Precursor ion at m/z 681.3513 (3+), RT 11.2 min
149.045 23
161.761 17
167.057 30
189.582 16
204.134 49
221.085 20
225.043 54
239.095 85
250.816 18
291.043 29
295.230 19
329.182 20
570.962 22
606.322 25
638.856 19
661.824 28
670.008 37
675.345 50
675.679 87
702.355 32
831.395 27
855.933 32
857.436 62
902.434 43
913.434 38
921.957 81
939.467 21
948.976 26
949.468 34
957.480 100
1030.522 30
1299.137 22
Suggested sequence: KAEGAQNQGKKAEGAQNQGK
Conf.: high, 90%
Monoisotopic mass: 2041.0301 Da
Precursor error: +1.0 ppm
Matched intensity: 58%
Bond coverage: 9 of 19
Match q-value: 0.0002
From protein: Ribosome-binding protein 1 (RRBP1, Q9P2E9)
Organism: Homo sapiens
Fragment annotation:
| m/z | ion |
|---|---|
| 204.134 | y2 |
| 329.182 | b3 |
| 606.322 | b12++ |
| 675.345 | parent-H2O+++ |
| 675.679 | parent-NH3+++ |
| 702.355 | y7 |
| 831.395 | y8 |
| 855.933 | b17++ |
| 857.436 | y17++ |
| 902.434 | y9 |
| 913.434 | y18-NH3++ |
| 921.957 | y18++ |
| 939.467 | b19-H2O++ |
| 957.480 | y19++ |
| 1030.522 | y10 |

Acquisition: The study covers Homo sapiens and Mus musculus. Enzyme used for proteolysis: trypsin. Mass spectrometer used: Q Exactive.